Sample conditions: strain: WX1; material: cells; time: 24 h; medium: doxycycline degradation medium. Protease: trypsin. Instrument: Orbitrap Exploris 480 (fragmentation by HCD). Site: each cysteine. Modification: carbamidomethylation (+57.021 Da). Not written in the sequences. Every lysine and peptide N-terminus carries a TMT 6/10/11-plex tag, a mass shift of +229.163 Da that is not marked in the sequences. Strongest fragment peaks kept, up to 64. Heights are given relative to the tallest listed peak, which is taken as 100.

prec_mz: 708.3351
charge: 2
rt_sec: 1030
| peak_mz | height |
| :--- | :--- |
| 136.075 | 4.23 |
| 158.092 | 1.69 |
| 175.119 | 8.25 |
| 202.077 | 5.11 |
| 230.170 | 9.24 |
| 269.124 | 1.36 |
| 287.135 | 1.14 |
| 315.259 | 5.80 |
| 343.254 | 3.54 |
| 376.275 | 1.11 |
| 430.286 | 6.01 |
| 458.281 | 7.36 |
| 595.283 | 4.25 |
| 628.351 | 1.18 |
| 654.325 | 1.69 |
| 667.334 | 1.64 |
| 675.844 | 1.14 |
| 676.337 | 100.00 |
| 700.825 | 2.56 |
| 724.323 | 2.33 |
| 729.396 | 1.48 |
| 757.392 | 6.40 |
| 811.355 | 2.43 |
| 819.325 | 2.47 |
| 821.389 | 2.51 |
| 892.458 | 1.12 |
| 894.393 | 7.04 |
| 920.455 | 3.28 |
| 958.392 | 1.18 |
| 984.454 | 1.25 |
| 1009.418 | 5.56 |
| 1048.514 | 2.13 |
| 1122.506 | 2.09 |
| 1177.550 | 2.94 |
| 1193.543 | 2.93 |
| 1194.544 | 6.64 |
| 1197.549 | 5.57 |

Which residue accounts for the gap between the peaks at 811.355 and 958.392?
The two peaks differ by 147.037; this matches methionine (M) with oxidation, residue mass 147.035.

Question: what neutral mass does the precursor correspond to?
From (m/z − 1.00728) × 2 we get 1414.656 Da.

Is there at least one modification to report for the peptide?
Yes. Modification(s): oxidation on M3.

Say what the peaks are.
m/z 175.119: y1
m/z 595.283: y4
m/z 724.323: y5
m/z 811.355: y6
m/z 958.392: y7
m/z 343.254: b1
m/z 458.281: b2
m/z 821.389: b5
m/z 984.454: b6
m/z 158.092: y1-NH3
m/z 287.135: y2-NH3
m/z 894.393: y7-CH4SO
m/z 1009.418: y8-CH4SO
m/z 628.351: b4-CH4SO
m/z 757.392: b5-CH4SO
m/z 920.455: b6-CH4SO
m/z 1048.514: b7-CH4SO
m/z 1177.550: b8-CH4SO
m/z 315.259: a1
m/z 430.286: a2
m/z 676.337: precursor-CH4SO++
m/z 136.075: imm(Y)
m/z 230.170: cleaved tag

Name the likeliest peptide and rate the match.
#1 IDM[+15.9949]SEYQER, 0.99